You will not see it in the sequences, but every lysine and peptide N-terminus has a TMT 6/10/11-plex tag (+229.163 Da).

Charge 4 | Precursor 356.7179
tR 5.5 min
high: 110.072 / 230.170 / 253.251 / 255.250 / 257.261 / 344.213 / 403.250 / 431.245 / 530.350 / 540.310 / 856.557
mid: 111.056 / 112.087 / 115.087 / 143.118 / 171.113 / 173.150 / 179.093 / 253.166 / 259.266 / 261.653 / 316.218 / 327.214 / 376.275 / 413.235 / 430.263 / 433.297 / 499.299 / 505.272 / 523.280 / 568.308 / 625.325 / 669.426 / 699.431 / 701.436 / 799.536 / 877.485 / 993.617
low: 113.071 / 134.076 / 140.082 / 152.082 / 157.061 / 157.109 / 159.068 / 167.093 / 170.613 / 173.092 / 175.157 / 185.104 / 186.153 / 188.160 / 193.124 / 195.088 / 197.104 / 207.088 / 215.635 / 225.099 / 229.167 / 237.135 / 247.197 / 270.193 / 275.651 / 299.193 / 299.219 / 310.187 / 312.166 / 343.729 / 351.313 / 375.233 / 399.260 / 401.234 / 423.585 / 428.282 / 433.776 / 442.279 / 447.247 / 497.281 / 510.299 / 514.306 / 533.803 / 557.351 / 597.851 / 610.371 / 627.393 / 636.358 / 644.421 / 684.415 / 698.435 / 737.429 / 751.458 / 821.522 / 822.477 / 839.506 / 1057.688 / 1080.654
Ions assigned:
  376.275 y1 +K
  433.297 y2 +G
  530.350 y3 +P
  343.729 y4^2+ +R
  799.536 y5 +I
  856.557 y6 +G
  993.617 y7 +H
  1080.654 y8 +S
  344.213 b1 +N
  431.245 b2 +S
  568.308 b3 +H
  625.325 b4 +G
  669.426 y4-17
  413.235 b2-18
  275.651 b3-18^2+
  877.485 b6-17
  316.218 a1
  403.250 a2
  540.310 a3
  143.118 int GI-28
  167.093 int HG-28
  171.113 int GI
  195.088 int HG
  197.104 int SH-28
  207.088 int SH-18
  225.099 int SH
  270.193 int IR
  327.214 int GIR
  110.072 imm(H)
  112.087 imm(R-17)
  230.170 tag ion
Proposed peptide: NSHGIRPGK (confidence 0.99)
Elemental formula: C56[13C]8H108N18[15N]2O16; Theoretical neutral mass: 1422.8461 Da; Mass error: -2.5 ppm; Backbone bonds with an ion: 8 of 8; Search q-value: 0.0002; Observed mass: 1422.842 Da

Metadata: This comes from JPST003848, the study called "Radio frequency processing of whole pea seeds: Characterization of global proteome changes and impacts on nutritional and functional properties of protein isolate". The sample analysed here came from Lathyrus oleraceus subsp. oleraceus. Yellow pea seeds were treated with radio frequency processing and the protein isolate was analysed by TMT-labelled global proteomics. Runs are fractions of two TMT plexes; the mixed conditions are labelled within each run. Experimental condition: material: seed protein isolate. enzyme=trypsin. Acquisition instrument: Q Exactive.